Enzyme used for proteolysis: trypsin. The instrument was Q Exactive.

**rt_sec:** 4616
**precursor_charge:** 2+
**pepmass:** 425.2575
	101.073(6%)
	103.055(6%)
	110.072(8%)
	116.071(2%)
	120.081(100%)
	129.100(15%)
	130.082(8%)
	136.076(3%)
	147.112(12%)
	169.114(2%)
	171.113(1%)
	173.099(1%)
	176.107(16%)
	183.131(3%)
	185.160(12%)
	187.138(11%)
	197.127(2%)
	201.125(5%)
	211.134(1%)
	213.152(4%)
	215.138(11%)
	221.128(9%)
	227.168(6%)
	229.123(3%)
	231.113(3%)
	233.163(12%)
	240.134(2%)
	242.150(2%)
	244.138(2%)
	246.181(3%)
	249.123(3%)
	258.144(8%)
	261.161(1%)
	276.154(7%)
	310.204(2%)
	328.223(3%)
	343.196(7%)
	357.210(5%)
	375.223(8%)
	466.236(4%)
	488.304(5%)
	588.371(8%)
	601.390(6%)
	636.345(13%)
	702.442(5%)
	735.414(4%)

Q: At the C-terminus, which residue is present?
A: It is lysine (K).

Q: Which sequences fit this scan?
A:
1. FTLIVEK (firm)

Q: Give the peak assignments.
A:
120.081: immonium F
129.100: y1-H2O
147.112: y1
197.127: internal-TL-H2O
215.138: internal-TL
221.128: a2
231.113: b2-H2O
249.123: b2
258.144: y2-H2O
276.154: y2
328.223: internal-TLI
357.210: y3-H2O
375.223: y3
488.304: y4
601.390: y5
702.442: y6

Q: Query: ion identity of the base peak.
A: The peak at m/z 120.081 belongs to immonium F, i.e. the immonium ion of phenylalanine.

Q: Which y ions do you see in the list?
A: y1, y2, y3, y4, y5 and y6.